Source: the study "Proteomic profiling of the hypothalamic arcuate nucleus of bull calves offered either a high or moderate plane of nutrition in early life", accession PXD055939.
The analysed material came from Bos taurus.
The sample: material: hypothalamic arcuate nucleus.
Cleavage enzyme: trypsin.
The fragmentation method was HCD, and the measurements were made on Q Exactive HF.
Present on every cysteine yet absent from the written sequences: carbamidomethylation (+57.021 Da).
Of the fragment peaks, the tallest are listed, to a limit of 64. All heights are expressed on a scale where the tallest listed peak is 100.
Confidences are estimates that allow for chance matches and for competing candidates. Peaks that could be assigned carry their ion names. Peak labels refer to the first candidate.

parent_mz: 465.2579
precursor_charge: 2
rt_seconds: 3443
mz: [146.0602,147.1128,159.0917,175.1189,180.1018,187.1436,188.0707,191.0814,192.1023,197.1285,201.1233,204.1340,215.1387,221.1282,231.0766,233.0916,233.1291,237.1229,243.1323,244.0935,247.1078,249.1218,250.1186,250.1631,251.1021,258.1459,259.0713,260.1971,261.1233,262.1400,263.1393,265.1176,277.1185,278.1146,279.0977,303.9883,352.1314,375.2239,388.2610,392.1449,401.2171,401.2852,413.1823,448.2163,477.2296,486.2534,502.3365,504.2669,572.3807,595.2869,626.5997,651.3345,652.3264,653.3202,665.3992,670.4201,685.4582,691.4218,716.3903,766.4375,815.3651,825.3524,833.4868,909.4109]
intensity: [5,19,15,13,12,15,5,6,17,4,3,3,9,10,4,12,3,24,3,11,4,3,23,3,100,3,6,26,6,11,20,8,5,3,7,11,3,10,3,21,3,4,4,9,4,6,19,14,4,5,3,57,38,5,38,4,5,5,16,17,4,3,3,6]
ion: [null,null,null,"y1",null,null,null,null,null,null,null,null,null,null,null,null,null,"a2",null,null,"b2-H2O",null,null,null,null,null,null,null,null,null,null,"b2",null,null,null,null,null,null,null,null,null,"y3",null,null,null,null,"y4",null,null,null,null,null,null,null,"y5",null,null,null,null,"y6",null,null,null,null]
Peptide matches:
1) YTYTLLR [confident]
Modified residues: none
Theoretical neutral mass: 928.5018 Da
Precursor mass error: -0.6 ppm
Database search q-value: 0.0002
From protein: UBX domain-containing protein 6 (UBXN6, Q2KIJ6)
Protein positions: 334-340
Observed mass: 928.501 Da